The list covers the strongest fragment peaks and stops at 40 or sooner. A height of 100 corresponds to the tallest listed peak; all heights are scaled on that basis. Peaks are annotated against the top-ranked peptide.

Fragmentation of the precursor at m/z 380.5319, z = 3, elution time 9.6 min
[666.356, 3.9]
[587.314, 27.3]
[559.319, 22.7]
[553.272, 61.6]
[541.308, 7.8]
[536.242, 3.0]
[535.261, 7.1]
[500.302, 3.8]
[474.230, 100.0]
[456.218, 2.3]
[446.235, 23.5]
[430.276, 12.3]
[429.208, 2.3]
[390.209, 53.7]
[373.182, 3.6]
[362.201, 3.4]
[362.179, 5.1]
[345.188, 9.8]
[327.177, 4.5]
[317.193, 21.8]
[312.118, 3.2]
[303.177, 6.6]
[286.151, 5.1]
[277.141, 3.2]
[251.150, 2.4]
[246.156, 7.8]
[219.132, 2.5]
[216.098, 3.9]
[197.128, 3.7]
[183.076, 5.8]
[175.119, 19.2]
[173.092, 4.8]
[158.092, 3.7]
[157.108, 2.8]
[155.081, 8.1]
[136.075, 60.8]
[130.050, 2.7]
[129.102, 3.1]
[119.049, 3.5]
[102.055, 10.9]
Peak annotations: 474.23 = b4, 553.27 = y4, 136.08 = imm Y, 390.21 = y3, 587.31 = b5, 446.24 = a4, 559.32 = a5, 317.19 = a3, 175.12 = y1, 102.06 = imm E, 345.19 = b3, 535.26 = y4-H2O, 303.18 = y2, 286.15 = y2-NH3, 327.18 = b3-H2O, 666.36 = y5, 216.10 = internal SQ, 158.09 = y1-NH3, 373.18 = y3-NH3, 277.14 = y4 2+, 536.24 = y4-NH3, 157.11 = y1-H2O, 456.22 = b4-H2O
ID: RTSEIYSQR
Assignment confidence: 99%
Alternatives: none found
Precursor error: +0.7 ppm
Backbone bonds with an ion: 6 of 8
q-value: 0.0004
Protein match: Nebulette (NEBL, O76041)
Position in protein: 550-558
Measured neutral mass: 1138.574 Da
Stretches of unproven order: R1-S3

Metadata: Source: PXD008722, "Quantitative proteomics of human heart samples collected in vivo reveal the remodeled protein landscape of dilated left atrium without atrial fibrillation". The sample derives from Homo sapiens. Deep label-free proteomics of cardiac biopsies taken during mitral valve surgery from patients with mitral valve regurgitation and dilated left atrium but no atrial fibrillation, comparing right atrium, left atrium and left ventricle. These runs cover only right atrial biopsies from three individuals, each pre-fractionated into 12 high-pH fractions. The sample: material: right atrium biopsy; clinical group: mitral valve regurgitation; fraction: 6. For digestion, trypsin was used. MS instrument: Q Exactive | fragmentation: HCD.